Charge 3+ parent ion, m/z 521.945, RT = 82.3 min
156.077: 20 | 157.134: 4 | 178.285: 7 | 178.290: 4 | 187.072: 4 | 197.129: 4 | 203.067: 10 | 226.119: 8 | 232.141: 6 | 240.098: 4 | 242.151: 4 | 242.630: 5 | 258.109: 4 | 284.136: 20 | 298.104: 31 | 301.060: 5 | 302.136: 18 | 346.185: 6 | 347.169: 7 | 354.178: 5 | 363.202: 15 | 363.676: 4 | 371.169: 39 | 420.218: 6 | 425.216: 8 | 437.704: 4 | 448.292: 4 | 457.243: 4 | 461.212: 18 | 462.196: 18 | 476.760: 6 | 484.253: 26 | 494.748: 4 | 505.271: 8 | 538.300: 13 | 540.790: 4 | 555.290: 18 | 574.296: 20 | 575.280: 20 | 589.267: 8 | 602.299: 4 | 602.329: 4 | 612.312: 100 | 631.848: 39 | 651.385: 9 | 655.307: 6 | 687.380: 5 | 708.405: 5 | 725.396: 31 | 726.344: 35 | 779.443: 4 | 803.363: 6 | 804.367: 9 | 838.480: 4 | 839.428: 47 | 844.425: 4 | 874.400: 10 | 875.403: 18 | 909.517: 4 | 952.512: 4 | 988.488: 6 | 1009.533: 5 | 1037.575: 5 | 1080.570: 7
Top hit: SDVPQGAAILGAISGAH
Conf.: very high, 99%
Other possibilities: nothing close
Modified residues: none
Monoisotopic mass: 1562.8053 Da
Share of listed intensity explained: 63%
Bond coverage: 12 of 16
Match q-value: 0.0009
Protein: Fructose-bisphosphate aldolase class 2 (fbaA, P0AB72)
Organism: Escherichia coli
Explained peaks: 156.077: y1, 197.129: internal VP, 203.067: b2, 226.119: internal PQ, 242.151: internal LGA, 242.630: y5²⁺, 284.136: y3, 302.136: b3, 354.178: internal PQGA, 363.202: y8²⁺, 371.169: y4, 425.216: internal PQGAA, 484.253: y5, 538.300: internal PQGAAI, 555.290: y6, 612.312: y7, 631.848: y14²⁺, 655.307: b7, 725.396: y8, 726.344: b8, 838.480: y9, 839.428: b9, 909.517: y10, 952.512: b10, 1009.533: b11, 1037.575: y12, 1080.570: b12

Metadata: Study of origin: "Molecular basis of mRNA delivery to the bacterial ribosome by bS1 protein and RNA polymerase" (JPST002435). This sample is of Escherichia coli origin. Sample conditions: fraction: peptide SEC fraction 10. Enzyme used for proteolysis: trypsin. How were the spectra acquired? On Orbitrap Fusion Lumos, using HCD.